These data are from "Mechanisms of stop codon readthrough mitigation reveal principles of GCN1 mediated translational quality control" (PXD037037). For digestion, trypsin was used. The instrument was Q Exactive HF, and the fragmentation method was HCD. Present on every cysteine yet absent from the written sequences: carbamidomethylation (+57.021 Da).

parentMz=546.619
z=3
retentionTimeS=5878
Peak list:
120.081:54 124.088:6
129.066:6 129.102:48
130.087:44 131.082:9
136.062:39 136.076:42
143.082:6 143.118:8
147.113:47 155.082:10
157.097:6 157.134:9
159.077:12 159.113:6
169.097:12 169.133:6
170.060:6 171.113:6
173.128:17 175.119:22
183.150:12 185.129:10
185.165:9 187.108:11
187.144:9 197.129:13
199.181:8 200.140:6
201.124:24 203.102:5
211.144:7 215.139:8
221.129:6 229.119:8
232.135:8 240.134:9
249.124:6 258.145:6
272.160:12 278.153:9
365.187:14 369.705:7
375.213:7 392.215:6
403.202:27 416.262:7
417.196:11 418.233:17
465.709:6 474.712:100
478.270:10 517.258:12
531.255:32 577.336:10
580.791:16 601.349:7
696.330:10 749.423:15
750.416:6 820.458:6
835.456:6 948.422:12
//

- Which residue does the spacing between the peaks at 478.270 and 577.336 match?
  Gap: 99.066 | Match: valine (V) | Residue mass: 99.068

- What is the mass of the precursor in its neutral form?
  1636.835 Da. Working: subtract the proton mass 1.00728 from the m/z, then multiply by 3.

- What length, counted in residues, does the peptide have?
  Number of residues: 14.

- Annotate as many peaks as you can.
  129.102 → y1-H2O
130.087 → y1-NH3
147.113 → y1
155.082 → a2
278.153 → y2
365.187 → y3
417.196 → b7^2+
465.709 → b8-H2O^2+
474.712 → b8^2+
478.270 → y4
531.255 → b9^2+
577.336 → y5
580.791 → b10^2+
696.330 → b6
948.422 → b8

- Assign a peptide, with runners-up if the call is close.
  (pyro)-QALERDHDIVLSMK
Match confidence: 0.99
Close rivals: nothing close

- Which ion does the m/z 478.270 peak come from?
  Ion: y4. m/z: 478.270. Corresponds to the last 4 residues (LSMK), charge 1+.

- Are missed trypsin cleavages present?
  1 in total, after R5.

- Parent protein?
  Fatty acid synthase (fasn-1, P91871, Caenorhabditis elegans), residues 2256 to 2269.